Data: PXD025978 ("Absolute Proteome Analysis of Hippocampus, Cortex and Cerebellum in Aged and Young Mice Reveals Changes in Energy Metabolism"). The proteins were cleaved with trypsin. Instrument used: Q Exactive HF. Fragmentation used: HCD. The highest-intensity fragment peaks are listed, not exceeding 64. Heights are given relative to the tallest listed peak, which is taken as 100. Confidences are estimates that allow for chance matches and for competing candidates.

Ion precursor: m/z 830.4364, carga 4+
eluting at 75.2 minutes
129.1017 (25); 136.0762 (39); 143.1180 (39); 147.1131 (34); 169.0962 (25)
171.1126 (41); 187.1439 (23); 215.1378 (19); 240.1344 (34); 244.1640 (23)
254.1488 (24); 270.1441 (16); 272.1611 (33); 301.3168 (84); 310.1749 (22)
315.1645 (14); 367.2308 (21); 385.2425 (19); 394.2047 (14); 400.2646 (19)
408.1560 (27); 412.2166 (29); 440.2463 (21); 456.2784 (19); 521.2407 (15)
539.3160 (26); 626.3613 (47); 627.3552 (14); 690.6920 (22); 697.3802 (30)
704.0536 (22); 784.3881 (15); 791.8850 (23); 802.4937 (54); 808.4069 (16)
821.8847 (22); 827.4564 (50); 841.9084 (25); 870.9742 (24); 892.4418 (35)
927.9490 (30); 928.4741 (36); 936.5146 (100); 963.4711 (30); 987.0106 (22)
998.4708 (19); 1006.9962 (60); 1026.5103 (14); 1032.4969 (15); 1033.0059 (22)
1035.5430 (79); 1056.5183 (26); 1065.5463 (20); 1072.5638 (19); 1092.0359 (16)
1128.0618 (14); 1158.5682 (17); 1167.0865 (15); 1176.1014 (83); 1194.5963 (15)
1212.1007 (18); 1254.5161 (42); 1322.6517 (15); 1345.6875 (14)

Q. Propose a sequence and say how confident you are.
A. AVTIATPATAAPAAVSAATTTSAQEEPAAAPEPRK - 99%

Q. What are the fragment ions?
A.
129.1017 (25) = y1-H2O; 136.0762 (39) = n/a; 143.1180 (39) = a2; 147.1131 (34) = y1; 169.0962 (25) = PA internal
171.1126 (41) = b2; 187.1439 (23) = TI-CO internal; 215.1378 (19) = TI internal; 240.1344 (34) = AAP internal; 244.1640 (23) = a3
254.1488 (24) = b3-H2O; 270.1441 (16) = ATP internal; 272.1611 (33) = b3; 301.3168 (84) = n/a; 310.1749 (22) = n/a
315.1645 (14) = ATAA internal; 367.2308 (21) = b4-H2O; 385.2425 (19) = b4; 394.2047 (14) = n/a; 400.2646 (19) = y3
408.1560 (27) = n/a; 412.2166 (29) = PATAA internal; 440.2463 (21) = n/a; 456.2784 (19) = b5; 521.2407 (15) = n/a
539.3160 (26) = b6-H2O; 626.3613 (47) = y5; 627.3552 (14) = n/a; 690.6920 (22) = n/a; 697.3802 (30) = y6
704.0536 (22) = n/a; 784.3881 (15) = y24^3; 791.8850 (23) = n/a; 802.4937 (54) = n/a; 808.4069 (16) = n/a
821.8847 (22) = n/a; 827.4564 (50) = n/a; 841.9084 (25) = y16^2; 870.9742 (24) = n/a; 892.4418 (35) = y17^2
927.9490 (30) = y18^2; 928.4741 (36) = n/a; 936.5146 (100) = y9; 963.4711 (30) = y19^2; 987.0106 (22) = n/a
998.4708 (19) = y20-NH3^2; 1006.9962 (60) = y20^2; 1026.5103 (14) = n/a; 1032.4969 (15) = n/a; 1033.0059 (22) = n/a
1035.5430 (79) = n/a; 1056.5183 (26) = y21^2; 1065.5463 (20) = y10; 1072.5638 (19) = n/a; 1092.0359 (16) = y22^2
1128.0618 (14) = n/a; 1158.5682 (17) = n/a; 1167.0865 (15) = y24-H2O^2; 1176.1014 (83) = y24^2; 1194.5963 (15) = y11
1212.1007 (18) = n/a; 1254.5161 (42) = n/a; 1322.6517 (15) = y12; 1345.6875 (14) = n/a

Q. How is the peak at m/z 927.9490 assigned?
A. m/z 927.9490, ion y18^2, the last 18 residues (ATTTSAQEEPAAAPEPRK), charge 2+.